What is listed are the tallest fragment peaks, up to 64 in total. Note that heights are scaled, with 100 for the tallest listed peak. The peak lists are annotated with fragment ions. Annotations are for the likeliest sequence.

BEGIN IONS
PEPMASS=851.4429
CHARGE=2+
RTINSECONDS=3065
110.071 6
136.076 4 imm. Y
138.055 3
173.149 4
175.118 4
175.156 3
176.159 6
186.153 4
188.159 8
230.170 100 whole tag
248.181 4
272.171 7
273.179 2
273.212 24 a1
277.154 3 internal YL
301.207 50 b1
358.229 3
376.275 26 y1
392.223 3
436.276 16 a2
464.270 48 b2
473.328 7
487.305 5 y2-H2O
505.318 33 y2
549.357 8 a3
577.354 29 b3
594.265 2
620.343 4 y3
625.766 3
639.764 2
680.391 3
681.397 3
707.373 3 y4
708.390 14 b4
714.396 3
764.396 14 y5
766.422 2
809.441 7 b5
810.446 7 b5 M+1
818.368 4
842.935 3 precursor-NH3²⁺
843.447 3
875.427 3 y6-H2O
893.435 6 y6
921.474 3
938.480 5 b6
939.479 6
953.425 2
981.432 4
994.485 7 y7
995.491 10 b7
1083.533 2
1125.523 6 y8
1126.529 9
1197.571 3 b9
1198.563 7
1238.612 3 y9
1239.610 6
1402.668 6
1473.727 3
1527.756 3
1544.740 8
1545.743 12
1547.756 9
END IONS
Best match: (tmt)-AYLMTEGSDEK(tmt) - secure
Modified residues: a TMT 6/10/11-plex tag on the N-terminus and a TMT 6/10/11-plex tag on K11 | Calculated monoisotopic mass: 1700.8697 Da | Explained intensity: 72% | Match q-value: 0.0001

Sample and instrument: Species listed for the study: Homo sapiens and Mus musculus. Sample conditions: method: TMT isobaric labelling, high pH reversed-phase fractionation, nanoLC-MS/MS DDA; fraction: fraction 11. For digestion, trypsin was used. For these spectra the fragmentation method was HCD.